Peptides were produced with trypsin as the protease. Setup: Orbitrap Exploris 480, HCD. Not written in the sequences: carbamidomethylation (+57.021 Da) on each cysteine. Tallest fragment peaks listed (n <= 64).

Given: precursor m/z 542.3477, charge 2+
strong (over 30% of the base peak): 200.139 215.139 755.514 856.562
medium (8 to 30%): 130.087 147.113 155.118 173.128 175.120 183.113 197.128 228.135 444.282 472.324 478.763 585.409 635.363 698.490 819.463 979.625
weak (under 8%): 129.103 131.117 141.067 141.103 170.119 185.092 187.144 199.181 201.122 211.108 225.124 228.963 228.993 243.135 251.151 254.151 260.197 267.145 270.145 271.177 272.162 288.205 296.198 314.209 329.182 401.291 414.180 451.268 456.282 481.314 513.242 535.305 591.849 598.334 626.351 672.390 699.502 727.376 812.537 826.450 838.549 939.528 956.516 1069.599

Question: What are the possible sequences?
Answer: NLTGLLAILR, probable, 95%; NLTGILAILR, unlikely, 5%
Mass alone cannot separate the I and L versions.

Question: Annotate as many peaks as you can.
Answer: 175.120 -> y1+, 187.144 -> int(LT-CO), 197.128 -> int(LT-H2O), 200.139 -> a2+, 211.108 -> b2-NH3+, 215.139 -> int(LT), 228.135 -> b2+, 254.151 -> int(LTG-H2O), 271.177 -> y2-NH3+, 272.162 -> int(LTG), 288.205 -> y2+, 329.182 -> b3+, 401.291 -> y3+, 472.324 -> y4+, 585.409 -> y5+, 698.490 -> y6+, 755.514 -> y7+, 838.549 -> y8-H2O+, 856.562 -> y8+